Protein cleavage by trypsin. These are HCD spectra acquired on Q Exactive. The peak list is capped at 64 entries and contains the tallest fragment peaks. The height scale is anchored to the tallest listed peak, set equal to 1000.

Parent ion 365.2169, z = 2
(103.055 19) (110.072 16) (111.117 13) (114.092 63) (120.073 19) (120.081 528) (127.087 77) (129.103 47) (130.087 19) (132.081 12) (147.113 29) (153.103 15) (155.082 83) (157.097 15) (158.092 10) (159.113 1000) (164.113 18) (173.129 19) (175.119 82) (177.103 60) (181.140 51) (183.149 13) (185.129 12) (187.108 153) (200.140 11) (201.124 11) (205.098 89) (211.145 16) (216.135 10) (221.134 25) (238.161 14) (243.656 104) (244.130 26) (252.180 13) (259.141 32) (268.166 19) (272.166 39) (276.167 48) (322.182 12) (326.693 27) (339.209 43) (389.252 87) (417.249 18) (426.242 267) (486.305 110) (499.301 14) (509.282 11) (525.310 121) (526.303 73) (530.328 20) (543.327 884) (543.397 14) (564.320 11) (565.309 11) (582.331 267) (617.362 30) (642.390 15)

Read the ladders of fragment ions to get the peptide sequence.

The neutral mass calculated from the precursor m/z 365.2169 and charge 2+ is 728.419 Da.

y series, C-terminal end first, starting from the mass of water plus a proton (19.018):
y1 175.119: +156.101 = R
y2 276.167: +101.048 = T
y3 389.252: +113.085 = L/I
y4 486.305: +97.053 = P
y5 543.327: +57.022 = G
y6 642.390: +99.063 = V
From the last y ion to the whole peptide (MH+): 87.04 = S

b series, N-terminal end first, starting from the mass of a proton (1.007):
b2 187.108: +186.101 = a gap that may be S + V (this step gives no order)
b3 244.130: +57.022 = G

The spectrum matches SVGPLTR, whose calculated mass is 728.418 Da. Telling L from I takes more than these masses.

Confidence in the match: firm, 99%
Peak annotations:
m/z 127.087: internal GP-CO
m/z 129.103: internal VG-CO
m/z 155.082: internal GP
m/z 157.097: internal VG
m/z 158.092: y1-NH3
m/z 159.113: a2
m/z 175.119: y1
m/z 183.149: internal PL-CO
m/z 187.108: b2
m/z 211.145: internal PL
m/z 216.135: a3
m/z 243.656: y4(2+)
m/z 244.130: b3
m/z 259.141: y2-NH3
m/z 268.166: internal GPL
m/z 272.166: y5(2+)
m/z 276.167: y2
m/z 389.252: y3
m/z 486.305: y4
m/z 525.310: y5-H2O
m/z 526.303: y5-NH3
m/z 543.327: y5
m/z 642.390: y6